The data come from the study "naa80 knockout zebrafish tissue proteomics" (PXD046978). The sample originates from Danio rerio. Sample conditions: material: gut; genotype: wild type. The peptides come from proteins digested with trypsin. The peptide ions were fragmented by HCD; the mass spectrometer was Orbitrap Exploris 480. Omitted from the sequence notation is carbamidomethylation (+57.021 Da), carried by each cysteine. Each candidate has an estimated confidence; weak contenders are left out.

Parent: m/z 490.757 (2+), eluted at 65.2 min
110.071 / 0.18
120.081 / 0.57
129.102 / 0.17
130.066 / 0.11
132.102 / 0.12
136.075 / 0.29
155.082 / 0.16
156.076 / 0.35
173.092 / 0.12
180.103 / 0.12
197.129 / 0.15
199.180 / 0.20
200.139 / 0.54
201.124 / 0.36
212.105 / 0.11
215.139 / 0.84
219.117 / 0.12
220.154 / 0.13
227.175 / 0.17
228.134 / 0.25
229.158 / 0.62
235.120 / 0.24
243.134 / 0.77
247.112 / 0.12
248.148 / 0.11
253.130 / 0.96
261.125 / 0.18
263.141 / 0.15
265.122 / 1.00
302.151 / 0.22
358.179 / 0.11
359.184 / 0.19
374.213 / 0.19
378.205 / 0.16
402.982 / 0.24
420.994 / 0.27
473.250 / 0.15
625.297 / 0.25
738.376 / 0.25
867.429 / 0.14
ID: IELGDVTPH - 99%
Modified residues: none
Calculated monoisotopic mass: 979.4975 Da
Bonds covered: 5 of 8
Protein: N-alpha-acetyltransferase 50 (naa50, Q6DBY2)
Species: Danio rerio
Specificity: one end was not made by the enzyme
Peaks accounted for:
- imm H, 110.071
- y1, 156.076
- a2, 215.139
- y2-H2O, 235.120
- b2, 243.134
- y2, 253.130
- y6, 625.297
- y7, 738.376
- y8, 867.429